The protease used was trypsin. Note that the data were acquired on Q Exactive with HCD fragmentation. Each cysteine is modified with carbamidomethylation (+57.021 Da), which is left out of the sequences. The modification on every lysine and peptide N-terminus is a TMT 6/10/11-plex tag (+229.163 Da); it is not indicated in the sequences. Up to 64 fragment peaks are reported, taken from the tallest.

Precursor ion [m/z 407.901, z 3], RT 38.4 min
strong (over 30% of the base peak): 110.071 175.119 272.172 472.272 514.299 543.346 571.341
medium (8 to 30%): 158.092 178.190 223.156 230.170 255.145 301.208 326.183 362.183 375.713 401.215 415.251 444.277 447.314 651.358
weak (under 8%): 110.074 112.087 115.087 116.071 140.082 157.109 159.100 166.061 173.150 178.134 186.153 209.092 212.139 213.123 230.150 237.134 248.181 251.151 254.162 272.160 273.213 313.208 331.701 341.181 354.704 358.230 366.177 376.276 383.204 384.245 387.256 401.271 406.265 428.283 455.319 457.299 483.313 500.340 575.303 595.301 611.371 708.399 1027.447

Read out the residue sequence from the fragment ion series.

Neutral mass 1220.681 Da (precursor m/z 407.901, 3+).

Here is the y series, read from the C-terminus and starting from water plus a proton (19.018):
y1 175.119: +156.101 = R
y2 272.172: +97.053 = P
y3 401.215: +129.043 = E
y4 514.299: +113.084 = L/I
y5 651.358: +137.059 = H
Last y ion to whole peptide (MH+): 570.33 = unidentified residues

We read the b series from the N-terminus, starting from a proton (1.007):
b1 301.208: +300.201 = A with the terminal +229.16
b2 358.230: +57.022 = G
b3 415.251: +57.021 = G
b4 472.272: +57.021 = G
b5 571.341: +99.069 = V
b6 708.399: +137.058 = H

AGGGVHIEPR, calculated mass 1220.683 Da, is the peptide that was matched. The masses do not tell L from I, so that choice is not read from the ladders.

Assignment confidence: very high
Ion assignments: 110.071 imm(H), 112.087 imm(R-NH3), 157.109 y1-H2O, 158.092 y1-NH3, 175.119 y1, 223.156 internal-HI-CO, 230.170 intact tag, 237.134 internal-VH, 251.151 internal-HI, 254.162 y2-H2O, 255.145 y2-NH3, 272.172 y2, 273.213 a1, 301.208 b1, 326.183 y5^2+, 354.704 b6^2+, 358.230 b2, 375.713 y6^2+, 383.204 y3-H2O, 387.256 a3, 401.215 y3, 415.251 b3, 444.277 a4, 472.272 b4, 514.299 y4, 543.346 a5, 571.341 b5, 651.358 y5, 708.399 b6